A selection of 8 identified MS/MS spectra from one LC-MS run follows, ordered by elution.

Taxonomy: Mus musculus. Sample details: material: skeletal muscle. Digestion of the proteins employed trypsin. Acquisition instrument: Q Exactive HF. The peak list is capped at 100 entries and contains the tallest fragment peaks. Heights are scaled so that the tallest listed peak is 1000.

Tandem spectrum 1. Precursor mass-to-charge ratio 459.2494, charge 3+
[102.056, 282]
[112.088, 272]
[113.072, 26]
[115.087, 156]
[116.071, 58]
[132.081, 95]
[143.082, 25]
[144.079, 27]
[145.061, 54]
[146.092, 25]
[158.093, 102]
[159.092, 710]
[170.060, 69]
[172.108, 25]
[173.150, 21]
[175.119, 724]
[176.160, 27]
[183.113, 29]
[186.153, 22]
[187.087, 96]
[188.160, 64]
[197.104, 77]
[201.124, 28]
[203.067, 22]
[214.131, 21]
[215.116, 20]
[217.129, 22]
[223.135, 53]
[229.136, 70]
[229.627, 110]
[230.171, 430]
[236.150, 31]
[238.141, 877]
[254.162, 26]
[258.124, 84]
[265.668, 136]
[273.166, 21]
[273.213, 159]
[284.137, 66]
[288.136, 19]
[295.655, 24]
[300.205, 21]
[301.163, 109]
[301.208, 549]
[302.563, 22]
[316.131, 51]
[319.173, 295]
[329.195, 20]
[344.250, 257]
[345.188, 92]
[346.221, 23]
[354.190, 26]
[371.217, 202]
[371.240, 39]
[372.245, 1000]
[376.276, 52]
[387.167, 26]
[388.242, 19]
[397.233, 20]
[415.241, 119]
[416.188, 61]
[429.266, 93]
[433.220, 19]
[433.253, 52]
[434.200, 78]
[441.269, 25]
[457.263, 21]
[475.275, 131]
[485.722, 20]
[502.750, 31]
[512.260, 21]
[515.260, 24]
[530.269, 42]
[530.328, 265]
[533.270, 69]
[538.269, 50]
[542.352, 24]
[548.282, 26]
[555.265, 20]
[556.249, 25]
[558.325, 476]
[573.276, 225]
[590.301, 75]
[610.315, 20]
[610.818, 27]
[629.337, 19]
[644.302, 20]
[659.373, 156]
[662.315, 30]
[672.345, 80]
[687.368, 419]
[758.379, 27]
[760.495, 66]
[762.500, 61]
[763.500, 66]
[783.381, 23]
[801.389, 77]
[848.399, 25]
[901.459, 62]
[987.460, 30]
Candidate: [+229.1629]-AAWEVDSGRR, high, 99%
Chemical formula: C56[13C]4H95N18[15N]O18 | Share of listed intensity explained: 75% | From protein: Medium-chain specific acyl-CoA dehydrogenase, mitochondrial (Acadm, P45952) | Taxon: Mus musculus
Ion assignments:
102.056: immonium E
112.088: immonium R-NH3
145.061: int SG
158.093: y1-NH3
159.092: immonium W
175.119: y1
203.067: int DS
214.131: int GR
229.136: y4-H2O++
229.627: y4-NH3++
230.171: intact tag
238.141: y4++
258.124: int AW
273.213: a1
288.136: int WE-CO
295.655: y5++
301.163: int SGR
301.208: b1
316.131: int WE
344.250: a2
345.188: y6++
371.217: y3-NH3
372.245: b2
387.167: int AWE
388.242: y3
416.188: int DSGR
457.263: y4-H2O
475.275: y4
502.750: y8++
530.328: a3
538.269: y9++
558.325: b3
573.276: y5-NH3
590.301: y5
659.373: a4
672.345: y6-NH3
687.368: b4
801.389: y7-NH3
901.459: b6
987.460: y8-NH3

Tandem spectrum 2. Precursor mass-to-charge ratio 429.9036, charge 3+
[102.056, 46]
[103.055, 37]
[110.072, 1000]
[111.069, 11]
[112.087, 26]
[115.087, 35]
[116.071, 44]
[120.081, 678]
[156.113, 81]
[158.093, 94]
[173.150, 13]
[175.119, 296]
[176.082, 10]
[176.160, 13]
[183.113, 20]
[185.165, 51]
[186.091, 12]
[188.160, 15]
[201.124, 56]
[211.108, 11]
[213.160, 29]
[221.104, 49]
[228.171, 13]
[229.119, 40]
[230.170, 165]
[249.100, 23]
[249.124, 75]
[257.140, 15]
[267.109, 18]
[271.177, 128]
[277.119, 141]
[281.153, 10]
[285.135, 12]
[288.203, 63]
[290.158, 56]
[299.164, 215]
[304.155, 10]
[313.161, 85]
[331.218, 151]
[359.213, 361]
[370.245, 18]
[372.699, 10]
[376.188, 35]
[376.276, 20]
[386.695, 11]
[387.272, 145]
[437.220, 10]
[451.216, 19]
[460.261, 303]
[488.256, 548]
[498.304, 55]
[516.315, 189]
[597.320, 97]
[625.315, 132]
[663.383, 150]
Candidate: [+229.1629]-EEHFEVLR, high, 99%
Chemical formula: C55[13C]4H91N14[15N]O17 | Share of listed intensity explained: 89% | From protein: Titin (Ttn, A2ASS6) | Taxon: Mus musculus
Ion assignments:
102.056: immonium E
110.072: immonium H
112.087: immonium R-NH3
120.081: immonium F
158.093: y1-NH3
175.119: y1
185.165: int VL-CO
201.124: int EV-CO
211.108: int EV-H2O
213.160: int VL
229.119: int EV
230.170: intact tag
249.100: int EH-H2O
249.124: int FE-CO
257.140: int HF-CO
267.109: int EH
271.177: y2-NH3
277.119: int FE
285.135: int HF
288.203: y2
304.155: b3-H2O++
313.161: b3++
331.218: a1
359.213: b1
370.245: y3-NH3
376.188: int FEV
386.695: b4++
387.272: y3
451.216: b5++
460.261: a2
488.256: b2
498.304: y4-H2O
516.315: y4
597.320: a3
625.315: b3
663.383: y5

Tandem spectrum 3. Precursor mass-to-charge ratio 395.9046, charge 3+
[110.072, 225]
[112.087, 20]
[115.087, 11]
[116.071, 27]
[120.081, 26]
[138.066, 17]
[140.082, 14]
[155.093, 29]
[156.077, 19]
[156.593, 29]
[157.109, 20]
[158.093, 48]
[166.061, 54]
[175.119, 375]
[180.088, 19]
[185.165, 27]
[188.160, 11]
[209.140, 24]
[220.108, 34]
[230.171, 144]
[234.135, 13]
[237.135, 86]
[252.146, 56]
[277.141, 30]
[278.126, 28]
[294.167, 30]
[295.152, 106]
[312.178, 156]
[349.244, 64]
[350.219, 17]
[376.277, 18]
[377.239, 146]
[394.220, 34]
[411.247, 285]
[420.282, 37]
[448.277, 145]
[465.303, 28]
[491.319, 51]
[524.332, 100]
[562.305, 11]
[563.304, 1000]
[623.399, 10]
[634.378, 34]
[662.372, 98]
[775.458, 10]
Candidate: [+229.1629]-FADVIVHR, high, 99%
Chemical formula: C52[13C]4H89N14[15N]O13 | Share of listed intensity explained: 87% | From protein: DIS3-like exonuclease 2 (Dis3l2, Q8CI75) | Taxon: Mus musculus
Ion assignments:
110.072: immonium H
112.087: immonium R-NH3
120.081: immonium F
156.593: y2++
157.109: y1-H2O
158.093: y1-NH3
175.119: y1
209.140: int VH-CO
230.171: intact tag
237.135: int VH
294.167: y2-H2O
295.152: y2-NH3
312.178: y2
349.244: a1
350.219: int IVH
377.239: b1
394.220: y3-NH3
411.247: y3
420.282: a2
448.277: b2
524.332: y4
563.304: b3
623.399: y5
634.378: a4
662.372: b4
775.458: b5

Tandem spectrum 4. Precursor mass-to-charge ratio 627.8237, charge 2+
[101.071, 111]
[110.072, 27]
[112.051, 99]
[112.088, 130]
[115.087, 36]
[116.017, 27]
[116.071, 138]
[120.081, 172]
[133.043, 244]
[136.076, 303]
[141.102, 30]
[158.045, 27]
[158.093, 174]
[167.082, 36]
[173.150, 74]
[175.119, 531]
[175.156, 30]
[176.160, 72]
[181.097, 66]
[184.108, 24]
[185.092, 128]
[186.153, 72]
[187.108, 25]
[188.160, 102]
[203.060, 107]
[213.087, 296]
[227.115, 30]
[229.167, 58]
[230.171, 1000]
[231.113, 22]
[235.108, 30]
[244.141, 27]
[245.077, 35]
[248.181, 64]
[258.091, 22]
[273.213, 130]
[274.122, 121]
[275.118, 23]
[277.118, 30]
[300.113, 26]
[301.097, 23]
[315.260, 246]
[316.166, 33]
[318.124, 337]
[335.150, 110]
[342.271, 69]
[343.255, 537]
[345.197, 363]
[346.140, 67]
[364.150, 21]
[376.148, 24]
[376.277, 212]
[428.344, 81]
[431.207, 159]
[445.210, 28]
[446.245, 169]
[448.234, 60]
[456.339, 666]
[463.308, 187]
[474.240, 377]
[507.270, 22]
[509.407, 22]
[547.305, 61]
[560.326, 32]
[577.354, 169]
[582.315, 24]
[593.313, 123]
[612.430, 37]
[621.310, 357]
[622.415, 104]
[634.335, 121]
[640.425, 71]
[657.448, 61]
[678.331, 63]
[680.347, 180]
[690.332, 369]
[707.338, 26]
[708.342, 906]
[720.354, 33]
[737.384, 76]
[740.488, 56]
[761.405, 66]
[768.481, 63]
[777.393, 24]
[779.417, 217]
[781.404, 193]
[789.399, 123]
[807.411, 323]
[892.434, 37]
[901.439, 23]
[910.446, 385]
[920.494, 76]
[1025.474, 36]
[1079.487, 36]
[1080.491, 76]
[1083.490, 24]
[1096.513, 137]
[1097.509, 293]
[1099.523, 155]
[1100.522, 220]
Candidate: [+229.1629]-DEFSVLC[+57.0215]R, high, 99%
Chemical formula: C51[13C]4H88N13[15N]O17S | Share of listed intensity explained: 53% | From protein: Ryanodine receptor 1 (Ryr1, E9PZQ0) | Taxon: Mus musculus
Ion assignments:
112.088: immonium R-NH3
120.081: immonium F
133.043: immonium C(cam)
158.093: y1-NH3
175.119: y1
230.171: intact tag
318.124: y2-NH3
335.150: y2
345.197: b1
346.140: int EFS-H2O
364.150: int EFS
431.207: y3-NH3
446.245: a2
448.234: y3
474.240: b2
547.305: y4
593.313: a3
621.310: b3
634.335: y5
680.347: a4
690.332: b4-H2O
708.342: b4
779.417: a5
781.404: y6
789.399: b5-H2O
807.411: b5
892.434: y7-H2O
910.446: y7
920.494: b6

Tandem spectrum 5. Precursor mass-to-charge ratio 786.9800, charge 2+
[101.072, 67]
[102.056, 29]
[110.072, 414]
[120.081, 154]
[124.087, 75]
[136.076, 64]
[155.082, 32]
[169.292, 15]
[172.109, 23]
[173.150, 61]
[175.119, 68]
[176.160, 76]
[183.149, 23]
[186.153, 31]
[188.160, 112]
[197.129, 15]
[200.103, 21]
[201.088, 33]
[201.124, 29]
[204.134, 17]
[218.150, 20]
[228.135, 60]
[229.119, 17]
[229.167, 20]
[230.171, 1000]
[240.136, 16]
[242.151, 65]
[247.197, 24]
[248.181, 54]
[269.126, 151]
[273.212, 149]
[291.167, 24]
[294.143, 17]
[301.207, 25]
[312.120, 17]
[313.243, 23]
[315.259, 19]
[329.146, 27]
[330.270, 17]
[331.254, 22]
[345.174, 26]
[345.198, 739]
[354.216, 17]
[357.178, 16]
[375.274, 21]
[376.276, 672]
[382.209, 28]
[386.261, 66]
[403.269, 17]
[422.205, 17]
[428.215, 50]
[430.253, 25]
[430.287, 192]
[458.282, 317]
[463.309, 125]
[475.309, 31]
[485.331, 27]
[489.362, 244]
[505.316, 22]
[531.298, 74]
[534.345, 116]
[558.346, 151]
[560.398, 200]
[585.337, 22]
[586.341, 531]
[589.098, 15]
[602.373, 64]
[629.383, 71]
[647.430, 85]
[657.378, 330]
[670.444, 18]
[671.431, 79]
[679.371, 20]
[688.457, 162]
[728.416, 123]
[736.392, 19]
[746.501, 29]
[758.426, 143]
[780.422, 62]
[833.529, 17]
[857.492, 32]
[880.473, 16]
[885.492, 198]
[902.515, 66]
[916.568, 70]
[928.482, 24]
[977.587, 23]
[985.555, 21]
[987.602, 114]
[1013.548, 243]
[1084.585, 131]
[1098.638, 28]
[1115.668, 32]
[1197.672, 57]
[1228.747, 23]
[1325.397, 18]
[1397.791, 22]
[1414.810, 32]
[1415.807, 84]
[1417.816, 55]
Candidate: [+229.1629]-DLQAEVQALK[+229.1629], fairly high, 90%
Chemical formula: C64[13C]8H123N15[15N]2O21 | Share of listed intensity explained: 65% | From protein: Filamin-A-interacting protein 1 (Filip1, Q9CS72) | Taxon: Mus musculus
Ion assignments:
101.072: immonium Q
102.056: immonium E
172.109: int QA-CO
200.103: int QA
201.088: int AE
201.124: int EV-CO
228.135: int VQ
229.119: int EV
230.171: intact tag
242.151: int LQ
329.146: int QAE
345.198: b1
357.178: int EVQ
376.276: y1
428.215: int QAEV
430.287: a2
458.282: b2
489.362: y2
558.346: a3
560.398: y3
586.341: b3
629.383: a4
657.378: b4
670.444: y4-H2O
671.431: y4-NH3
688.457: y4
857.492: a6
885.492: b6
916.568: y6
985.555: a7
987.602: y7
1013.548: b7
1084.585: b8
1098.638: y8-NH3
1115.668: y8
1197.672: b9
1228.747: y9

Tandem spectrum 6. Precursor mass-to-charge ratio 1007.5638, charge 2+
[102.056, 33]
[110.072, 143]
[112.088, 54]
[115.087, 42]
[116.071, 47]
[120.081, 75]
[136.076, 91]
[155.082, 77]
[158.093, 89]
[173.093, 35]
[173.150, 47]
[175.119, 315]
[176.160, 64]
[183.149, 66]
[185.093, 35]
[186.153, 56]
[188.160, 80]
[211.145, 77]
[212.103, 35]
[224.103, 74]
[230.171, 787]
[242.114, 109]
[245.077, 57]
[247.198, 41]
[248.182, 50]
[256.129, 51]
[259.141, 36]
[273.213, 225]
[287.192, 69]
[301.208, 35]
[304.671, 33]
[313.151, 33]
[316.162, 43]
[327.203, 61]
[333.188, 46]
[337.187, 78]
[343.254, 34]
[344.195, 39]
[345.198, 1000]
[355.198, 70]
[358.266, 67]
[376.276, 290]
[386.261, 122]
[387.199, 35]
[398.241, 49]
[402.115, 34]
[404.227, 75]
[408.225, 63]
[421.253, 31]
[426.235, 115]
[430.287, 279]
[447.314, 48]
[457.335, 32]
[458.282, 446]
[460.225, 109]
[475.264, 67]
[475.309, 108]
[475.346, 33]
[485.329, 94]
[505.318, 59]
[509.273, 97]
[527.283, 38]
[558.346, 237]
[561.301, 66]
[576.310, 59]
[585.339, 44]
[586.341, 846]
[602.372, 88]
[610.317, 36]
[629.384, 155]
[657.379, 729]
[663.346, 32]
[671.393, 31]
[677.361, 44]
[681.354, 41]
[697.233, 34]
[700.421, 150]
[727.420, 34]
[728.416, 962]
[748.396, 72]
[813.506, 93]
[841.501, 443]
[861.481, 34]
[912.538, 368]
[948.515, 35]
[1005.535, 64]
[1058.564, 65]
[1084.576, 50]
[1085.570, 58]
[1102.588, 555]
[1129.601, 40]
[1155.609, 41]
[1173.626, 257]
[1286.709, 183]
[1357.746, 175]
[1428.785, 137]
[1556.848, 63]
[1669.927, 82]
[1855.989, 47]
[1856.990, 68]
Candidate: [+229.1629]-DLQAALAPGSLATTAAGTR, high, 99%
Chemical formula: C83[13C]4H149N24[15N]O29 | Share of listed intensity explained: 74% | From protein: GTP-binding protein RAD (Rrad, O88667) | Taxon: Mus musculus
Ion assignments:
112.088: immonium R-NH3
155.082: int PG
158.093: y1-NH3
173.093: int AT
175.119: y1
224.103: int PGS-H2O
230.171: intact tag
242.114: int PGS
259.141: y2-NH3
313.151: int APGS
316.162: y3-NH3
327.203: int AALA
333.188: y3
345.198: b1
355.198: int PGSL
387.199: y4-NH3
404.227: y4
426.235: int PGSLA
430.287: a2
458.282: b2
475.264: y5
527.283: int PGSLAT
558.346: a3
576.310: y6
586.341: b3
629.384: a4
657.379: b4
677.361: y7
700.421: a5
728.416: b5
748.396: y8
813.506: a6
841.501: b6
861.481: y9
912.538: b7
948.515: y10
1005.535: y11
1084.576: y12-H2O
1085.570: y12-NH3
1102.588: y12
1155.609: y13-H2O
1173.626: y13
1286.709: y14
1357.746: y15
1428.785: y16
1556.848: y17
1669.927: y18

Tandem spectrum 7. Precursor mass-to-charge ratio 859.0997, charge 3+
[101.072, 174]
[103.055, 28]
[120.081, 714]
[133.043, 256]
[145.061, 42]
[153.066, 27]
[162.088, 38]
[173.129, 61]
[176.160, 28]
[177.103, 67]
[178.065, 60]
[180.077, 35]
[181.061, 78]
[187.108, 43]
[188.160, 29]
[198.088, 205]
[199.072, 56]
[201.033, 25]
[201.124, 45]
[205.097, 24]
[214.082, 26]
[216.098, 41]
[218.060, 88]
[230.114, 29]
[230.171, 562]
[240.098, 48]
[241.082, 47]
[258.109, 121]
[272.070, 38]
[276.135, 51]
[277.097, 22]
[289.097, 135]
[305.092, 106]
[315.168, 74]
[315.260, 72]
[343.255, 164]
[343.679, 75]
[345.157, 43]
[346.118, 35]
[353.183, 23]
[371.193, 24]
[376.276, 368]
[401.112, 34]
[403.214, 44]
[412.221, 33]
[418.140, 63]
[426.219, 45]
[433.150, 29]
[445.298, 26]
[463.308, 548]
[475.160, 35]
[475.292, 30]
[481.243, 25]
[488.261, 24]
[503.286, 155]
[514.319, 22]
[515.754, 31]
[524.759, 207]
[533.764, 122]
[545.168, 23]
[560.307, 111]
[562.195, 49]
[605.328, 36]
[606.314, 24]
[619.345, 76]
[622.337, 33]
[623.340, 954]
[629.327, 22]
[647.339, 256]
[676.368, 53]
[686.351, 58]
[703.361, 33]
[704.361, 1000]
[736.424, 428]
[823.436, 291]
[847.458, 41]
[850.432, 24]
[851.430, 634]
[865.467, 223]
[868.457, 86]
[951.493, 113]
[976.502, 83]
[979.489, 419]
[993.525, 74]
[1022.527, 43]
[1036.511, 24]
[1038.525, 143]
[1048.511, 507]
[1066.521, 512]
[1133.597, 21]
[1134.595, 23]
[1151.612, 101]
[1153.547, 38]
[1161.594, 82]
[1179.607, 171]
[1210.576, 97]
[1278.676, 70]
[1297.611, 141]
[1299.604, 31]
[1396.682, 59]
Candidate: [+229.1629]-LC[+57.0215]GSGFQSIVSGC[+57.0215]QEIC[+57.0215]SK[+229.1629], high, 99%
Chemical formula: C102[13C]8H181N27[15N]2O35S3 | Share of listed intensity explained: 87% | From protein: 3-ketoacyl-CoA thiolase, mitochondrial (Acaa2, Q8BWT1) | Taxon: Mus musculus
Ion assignments:
101.072: immonium Q
120.081: immonium F
133.043: immonium C(cam)
145.061: int GS
173.129: int SI-CO
177.103: int GF-CO
187.108: int VS
198.088: int QS-H2O
201.124: int SI
205.097: int GF
216.098: int QS
218.060: int C[+57.0215]G
230.114: int QE-CO
230.171: intact tag
240.098: int QE-H2O
258.109: int QE
276.135: int FQ
289.097: int C[+57.0215]Q
305.092: int C[+57.0215]GS
315.260: a1
343.255: b1
346.118: int GC[+57.0215]Q
353.183: int QEI-H2O
371.193: int QEI
376.276: y1
418.140: int C[+57.0215]QE
433.150: int SGC[+57.0215]Q
445.298: y2-H2O
463.308: y2
475.160: int GC[+57.0215]QE
475.292: a2
488.261: y6-H2O++
503.286: b2
560.307: b3
605.328: y3-H2O
606.314: y3-NH3
619.345: a4
623.340: y3
629.327: b4-H2O
647.339: b4
676.368: a5
686.351: b5-H2O
704.361: b5
736.424: y4
823.436: a6
847.458: y5-H2O
851.430: b6
865.467: y5
951.493: a7
976.502: y6-NH3
979.489: b7
993.525: y6
1038.525: a8
1048.511: b8-H2O
1066.521: b8
1151.612: a9
1153.547: y7
1161.594: b9-H2O
1179.607: b9
1210.576: y8
1278.676: b10
1297.611: y9
1396.682: y10

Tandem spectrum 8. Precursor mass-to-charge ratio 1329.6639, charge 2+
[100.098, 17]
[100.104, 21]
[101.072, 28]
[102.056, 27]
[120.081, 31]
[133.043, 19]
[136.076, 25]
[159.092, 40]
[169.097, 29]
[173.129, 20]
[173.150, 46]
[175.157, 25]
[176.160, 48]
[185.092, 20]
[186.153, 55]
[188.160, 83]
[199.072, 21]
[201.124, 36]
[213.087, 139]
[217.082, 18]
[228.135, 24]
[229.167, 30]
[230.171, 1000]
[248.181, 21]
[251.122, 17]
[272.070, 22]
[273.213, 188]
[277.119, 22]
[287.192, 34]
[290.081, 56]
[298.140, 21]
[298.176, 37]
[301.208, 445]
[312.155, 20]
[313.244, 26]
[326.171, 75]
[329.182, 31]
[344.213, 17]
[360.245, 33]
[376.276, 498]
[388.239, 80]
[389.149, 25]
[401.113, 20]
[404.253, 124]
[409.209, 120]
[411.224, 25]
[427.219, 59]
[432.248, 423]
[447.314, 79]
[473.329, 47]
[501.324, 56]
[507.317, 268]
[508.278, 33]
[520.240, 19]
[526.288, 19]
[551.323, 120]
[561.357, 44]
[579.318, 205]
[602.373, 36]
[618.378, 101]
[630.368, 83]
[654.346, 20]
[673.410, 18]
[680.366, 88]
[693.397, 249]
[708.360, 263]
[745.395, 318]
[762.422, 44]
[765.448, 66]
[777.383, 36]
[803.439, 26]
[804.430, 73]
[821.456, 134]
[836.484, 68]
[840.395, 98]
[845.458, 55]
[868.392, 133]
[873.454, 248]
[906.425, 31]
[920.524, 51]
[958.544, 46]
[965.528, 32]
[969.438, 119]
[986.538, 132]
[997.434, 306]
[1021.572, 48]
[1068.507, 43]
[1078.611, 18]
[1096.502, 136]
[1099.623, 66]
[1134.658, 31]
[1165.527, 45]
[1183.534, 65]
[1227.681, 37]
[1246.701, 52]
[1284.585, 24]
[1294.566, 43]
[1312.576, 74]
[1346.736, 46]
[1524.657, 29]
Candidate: [+229.1629]-AMFEC[+57.0215]EVSEPDITVQWMK[+229.1629], high, 99%
Chemical formula: C112[13C]8H186N24[15N]2O35S3 | Share of listed intensity explained: 70% | From protein: Titin (Ttn, A2ASS6) | Taxon: Mus musculus
Ion assignments:
101.072: immonium Q
102.056: immonium E
120.081: immonium F
133.043: immonium C(cam)
159.092: immonium W
173.129: int TV-CO
185.092: int PD-CO
199.072: int SE-H2O
201.124: int TV
213.087: int PD
217.082: int SE
228.135: int VQ
230.171: intact tag
272.070: int EC[+57.0215]-H2O
273.213: a1
277.119: int FE
290.081: int EC[+57.0215]
301.208: b1
326.171: int PDI
329.182: int TVQ
376.276: y1
389.149: int C[+57.0215]EV
404.253: a2
427.219: int PDIT
432.248: b2
507.317: y2
526.288: int PDITV
551.323: a3
579.318: b3
654.346: int PDITVQ
680.366: a4
693.397: y3
708.360: b4
804.430: y4-NH3
821.456: y4
840.395: a5
868.392: b5
920.524: y5
969.438: a6
997.434: b6
1021.572: y6
1068.507: a7
1096.502: b7
1134.658: y7
1165.527: b8-H2O
1183.534: b8
1284.585: a9
1294.566: b9-H2O
1312.576: b9
1346.736: y9
1524.657: b11
Probable co-eluting peptide: [+229.1629]-GTLEDQIIQANPALEAFGNAK[+229.1629] [z=2] - b2 388.239, y2 447.314, b3 501.324, y3 561.357, y4 618.378, b4 630.368, b5 745.395, y5 765.448, y6 836.484, b6 873.454, y7 965.528, b7 986.538, y8 1078.611, b8 1099.623, b9 1227.681, y10 1246.701